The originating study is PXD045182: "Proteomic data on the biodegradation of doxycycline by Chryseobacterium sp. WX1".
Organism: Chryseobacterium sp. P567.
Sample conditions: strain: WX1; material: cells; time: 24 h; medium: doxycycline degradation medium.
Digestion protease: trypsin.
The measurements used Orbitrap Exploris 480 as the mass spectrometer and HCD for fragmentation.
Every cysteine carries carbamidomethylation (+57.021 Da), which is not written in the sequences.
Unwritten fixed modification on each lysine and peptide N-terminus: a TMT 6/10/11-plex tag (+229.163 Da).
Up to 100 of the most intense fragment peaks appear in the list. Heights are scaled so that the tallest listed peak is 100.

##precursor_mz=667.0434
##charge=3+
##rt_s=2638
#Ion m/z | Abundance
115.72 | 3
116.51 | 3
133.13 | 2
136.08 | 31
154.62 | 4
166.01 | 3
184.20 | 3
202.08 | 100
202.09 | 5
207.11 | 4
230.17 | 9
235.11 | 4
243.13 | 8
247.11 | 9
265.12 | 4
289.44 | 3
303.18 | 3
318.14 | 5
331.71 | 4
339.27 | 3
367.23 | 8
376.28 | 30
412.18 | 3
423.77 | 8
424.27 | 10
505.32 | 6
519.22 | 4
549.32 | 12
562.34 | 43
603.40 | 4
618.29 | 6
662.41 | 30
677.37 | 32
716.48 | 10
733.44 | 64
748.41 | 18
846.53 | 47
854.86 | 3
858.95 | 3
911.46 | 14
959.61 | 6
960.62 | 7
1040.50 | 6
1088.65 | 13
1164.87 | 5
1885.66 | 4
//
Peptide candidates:
1. TAFIALLEYADGEK, high, 99%
Formula: C87[13C]8H149N17[15N]2O27 | Theoretical neutral mass: 1998.1079 Da | Matched intensity: 63% | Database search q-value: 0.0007 | Measured neutral mass: 1998.108 Da | Order not shown by the fragments: T1-F3
Fragment ions: 376.28 = y1 | 505.32 = y2 | 562.34 = y3 | 677.37 = y4 | 748.41 = y5 | 911.46 = y6 | 1040.50 = y7 | 549.32 = b3 | 662.41 = b4 | 733.44 = b5 | 846.53 = b6 | 959.61 = b7 | 1088.65 = b8 | 207.11 = YA-CO internal | 235.11 = YA internal | 243.13 = LE internal | 136.08 = imm. Y | 230.17 = whole tag | 960.62 = b7 isotope